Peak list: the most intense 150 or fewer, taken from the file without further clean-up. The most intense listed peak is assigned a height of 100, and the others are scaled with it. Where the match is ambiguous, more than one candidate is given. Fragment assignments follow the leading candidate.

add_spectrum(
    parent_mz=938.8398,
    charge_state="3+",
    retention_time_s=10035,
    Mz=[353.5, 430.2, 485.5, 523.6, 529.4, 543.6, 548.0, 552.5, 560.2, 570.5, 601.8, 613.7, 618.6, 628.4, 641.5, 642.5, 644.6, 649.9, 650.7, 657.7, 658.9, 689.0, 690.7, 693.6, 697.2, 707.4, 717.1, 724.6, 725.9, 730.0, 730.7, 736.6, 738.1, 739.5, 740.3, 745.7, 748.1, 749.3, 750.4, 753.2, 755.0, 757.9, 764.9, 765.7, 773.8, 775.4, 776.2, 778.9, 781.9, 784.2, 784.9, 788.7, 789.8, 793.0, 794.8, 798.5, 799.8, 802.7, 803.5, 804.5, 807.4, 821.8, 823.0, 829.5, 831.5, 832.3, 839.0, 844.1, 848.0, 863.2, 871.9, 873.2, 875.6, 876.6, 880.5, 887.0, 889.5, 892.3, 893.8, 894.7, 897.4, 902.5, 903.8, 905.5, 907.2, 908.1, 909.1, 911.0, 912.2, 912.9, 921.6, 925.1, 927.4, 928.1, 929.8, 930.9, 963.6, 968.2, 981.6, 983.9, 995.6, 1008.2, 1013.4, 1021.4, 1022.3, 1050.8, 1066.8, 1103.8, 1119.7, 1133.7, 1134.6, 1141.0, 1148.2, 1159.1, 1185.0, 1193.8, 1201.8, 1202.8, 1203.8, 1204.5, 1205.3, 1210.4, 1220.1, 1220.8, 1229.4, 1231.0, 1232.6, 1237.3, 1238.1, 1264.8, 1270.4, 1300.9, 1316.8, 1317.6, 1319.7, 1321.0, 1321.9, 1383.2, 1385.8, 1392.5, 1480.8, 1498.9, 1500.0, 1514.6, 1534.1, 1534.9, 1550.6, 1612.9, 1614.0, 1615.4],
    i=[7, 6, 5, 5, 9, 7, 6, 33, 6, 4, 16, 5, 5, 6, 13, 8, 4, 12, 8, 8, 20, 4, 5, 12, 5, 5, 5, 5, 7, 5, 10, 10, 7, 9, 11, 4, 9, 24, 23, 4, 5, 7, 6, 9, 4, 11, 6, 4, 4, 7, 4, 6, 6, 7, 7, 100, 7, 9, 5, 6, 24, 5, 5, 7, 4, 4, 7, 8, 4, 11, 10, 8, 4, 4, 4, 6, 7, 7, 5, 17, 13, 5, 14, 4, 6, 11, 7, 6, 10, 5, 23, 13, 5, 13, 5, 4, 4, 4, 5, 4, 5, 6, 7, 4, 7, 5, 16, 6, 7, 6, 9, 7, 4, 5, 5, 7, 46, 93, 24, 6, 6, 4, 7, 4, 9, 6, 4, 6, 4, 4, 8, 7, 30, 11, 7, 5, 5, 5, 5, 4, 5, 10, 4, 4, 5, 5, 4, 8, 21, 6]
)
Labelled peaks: [(529.4, "y5"), (1201.8, "y11"), (1300.9, "y12"), (1498.9, "y14"), (1612.9, "y15"), (803.5, "b5"), (552.5, "b8^2+"), (1202.8, "b9"), (1316.8, "b10"), (1614.0, "b13"), (798.5, "b13-H2O^2+"), (1134.6, "b19-H2O^2+"), (601.8, "y11^2+ or b9^2+"), (807.4, "y15^2+ or b13^2+"), (1203.8, "b9 M+1"), (1317.6, "b10 M+1"), (1500.0, "y14 M+1")]
Ranking:
1) (+229.16)-EC(+57.02)GLNENGVNPTVPVLYSLVAAIR 0.90
Precursor mass error: +1.0 ppm
Backbone bonds with an ion: 7 of 23
From protein: Centrosomal protein 43 (PAPYR_9008, A0ABQ8UCY6)
Protein positions: 93-116
Organism: Paratrimastix pyriformis
Residues the ladder does not order: E1-N5, E6-G8, P11-T12, P14-L19, V20-R24

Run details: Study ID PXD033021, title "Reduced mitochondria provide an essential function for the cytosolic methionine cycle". Origin (species): Paratrimastix pyriformis. Experimental condition: material: cells; tmt channels: differential centrifugation subcellular fractions (LOPIT). Peptides were generated by digestion with trypsin. Instrument: Orbitrap Fusion (fragmentation by CID). Fragments were measured at unit resolution, so match them within 0.5 m/z.